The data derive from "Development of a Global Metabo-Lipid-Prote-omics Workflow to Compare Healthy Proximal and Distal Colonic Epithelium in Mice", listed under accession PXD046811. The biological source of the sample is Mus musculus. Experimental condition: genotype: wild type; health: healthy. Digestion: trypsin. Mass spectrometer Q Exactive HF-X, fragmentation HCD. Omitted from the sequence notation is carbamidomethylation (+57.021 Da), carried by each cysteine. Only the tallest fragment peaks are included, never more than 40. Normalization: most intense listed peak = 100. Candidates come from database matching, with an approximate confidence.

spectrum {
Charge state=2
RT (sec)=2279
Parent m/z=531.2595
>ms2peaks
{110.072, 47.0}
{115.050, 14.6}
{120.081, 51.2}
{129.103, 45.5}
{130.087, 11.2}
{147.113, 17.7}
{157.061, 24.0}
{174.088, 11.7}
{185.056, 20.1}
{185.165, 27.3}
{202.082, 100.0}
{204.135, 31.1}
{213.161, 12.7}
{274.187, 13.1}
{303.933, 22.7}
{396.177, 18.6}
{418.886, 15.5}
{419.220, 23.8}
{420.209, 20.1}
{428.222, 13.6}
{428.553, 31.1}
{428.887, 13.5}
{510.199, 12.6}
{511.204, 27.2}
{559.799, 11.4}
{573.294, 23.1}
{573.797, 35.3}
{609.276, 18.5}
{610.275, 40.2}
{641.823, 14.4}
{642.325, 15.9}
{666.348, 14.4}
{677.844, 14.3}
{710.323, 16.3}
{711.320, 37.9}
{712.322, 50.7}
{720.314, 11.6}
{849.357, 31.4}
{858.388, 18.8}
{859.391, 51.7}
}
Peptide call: VLEDESDVR
Estimated probability: 0.75
Alternative assignments: something else, 0.25
Observed mass: 1060.504 Da
Labelled peaks: a2+ (185.17), b2+ (213.16), y2+ (274.19), y6+ (720.31), y7+ (849.36)